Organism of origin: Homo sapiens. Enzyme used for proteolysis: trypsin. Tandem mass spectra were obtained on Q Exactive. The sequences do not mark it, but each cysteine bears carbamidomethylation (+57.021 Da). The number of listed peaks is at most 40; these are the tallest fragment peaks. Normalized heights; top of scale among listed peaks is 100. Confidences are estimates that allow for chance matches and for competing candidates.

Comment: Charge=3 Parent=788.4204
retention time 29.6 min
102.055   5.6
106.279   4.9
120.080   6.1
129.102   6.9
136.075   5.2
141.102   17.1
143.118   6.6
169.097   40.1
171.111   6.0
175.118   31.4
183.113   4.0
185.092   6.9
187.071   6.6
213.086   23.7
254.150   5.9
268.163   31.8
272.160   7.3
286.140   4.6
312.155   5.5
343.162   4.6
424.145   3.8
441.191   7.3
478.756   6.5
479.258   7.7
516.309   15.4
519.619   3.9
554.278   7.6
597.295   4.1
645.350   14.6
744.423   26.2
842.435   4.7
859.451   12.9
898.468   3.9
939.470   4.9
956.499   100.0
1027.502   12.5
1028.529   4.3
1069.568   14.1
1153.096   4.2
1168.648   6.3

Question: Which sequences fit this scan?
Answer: ISAINDAGVGEPAVIPDVEIVER (secure)

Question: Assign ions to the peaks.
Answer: 956.499 y8, 169.097 int PA, 268.163 int PAV, 175.118 y1, 744.423 y6, 213.086 int PD, 141.102 int PA-CO, 516.309 y4, 645.350 y5, 1069.568 y9, 859.451 y7, 1027.502 b11, 479.258 y8^2+ iso1, 554.278 int PDVEI, 272.160 b3, 185.092 int PD-CO, 143.118 int AV-CO, 187.071 int DA, 478.756 y8^2+, 1168.648 y10, 171.111 int AV, 254.150 b3-H2O, 102.055 Imm-E, 312.155 int PDV, 939.470 y8-NH3, 842.435 y7-NH3, 343.162 int IND, 286.140 int VGE, 597.295 b6-NH3, 183.113 b2-H2O, 898.468 b10

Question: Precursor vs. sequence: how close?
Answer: Against the calculated m/z of 788.4199, the error is +0.6 ppm.

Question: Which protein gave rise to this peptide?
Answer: Titin (TTN, Q8WZ42), residues 21675 to 21697.